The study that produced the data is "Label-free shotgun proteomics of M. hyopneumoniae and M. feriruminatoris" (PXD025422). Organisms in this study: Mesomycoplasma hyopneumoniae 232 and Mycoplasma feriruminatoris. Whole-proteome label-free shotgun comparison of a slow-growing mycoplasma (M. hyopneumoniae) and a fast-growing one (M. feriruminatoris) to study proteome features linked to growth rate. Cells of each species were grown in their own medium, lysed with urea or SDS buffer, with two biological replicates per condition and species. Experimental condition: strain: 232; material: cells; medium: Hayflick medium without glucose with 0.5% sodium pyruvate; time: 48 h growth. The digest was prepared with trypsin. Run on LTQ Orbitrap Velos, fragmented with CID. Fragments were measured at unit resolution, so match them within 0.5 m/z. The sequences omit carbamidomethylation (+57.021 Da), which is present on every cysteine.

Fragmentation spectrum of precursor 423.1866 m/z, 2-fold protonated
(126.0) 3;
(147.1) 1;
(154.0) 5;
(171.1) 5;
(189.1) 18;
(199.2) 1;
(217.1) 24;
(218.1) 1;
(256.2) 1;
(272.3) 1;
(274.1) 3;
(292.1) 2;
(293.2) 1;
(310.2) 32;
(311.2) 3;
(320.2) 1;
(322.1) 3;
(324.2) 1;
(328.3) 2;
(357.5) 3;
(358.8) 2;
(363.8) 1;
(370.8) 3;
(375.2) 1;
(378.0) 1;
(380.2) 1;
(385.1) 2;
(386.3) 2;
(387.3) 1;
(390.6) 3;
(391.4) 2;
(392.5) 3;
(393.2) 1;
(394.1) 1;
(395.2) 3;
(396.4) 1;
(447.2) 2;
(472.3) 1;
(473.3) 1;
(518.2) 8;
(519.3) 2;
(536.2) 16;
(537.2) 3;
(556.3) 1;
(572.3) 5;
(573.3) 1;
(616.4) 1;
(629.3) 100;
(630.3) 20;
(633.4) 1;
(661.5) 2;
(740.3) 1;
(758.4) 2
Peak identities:
y2 +YK	310.2
y4 +FD	572.3
y5 +G	629.3
b2 +SE	217.1
b3 +G	274.1
b5 +FD	536.2
y6-H2O++	370.8
b5-H2O	518.2
a2	189.1
b5-H2O iso1	519.3
b5 iso1	537.2
y4 iso1	573.3
y5 iso1	630.3
Matches:
1. SEGFDYK (confidence 99%)
Elemental formula: C38H52N8O14
Error: -2.0 ppm
Explained intensity: 76%
Cleavages seen: 3 of 6
Organism: Mesomycoplasma hyopneumoniae
Measured neutral mass: 844.359 Da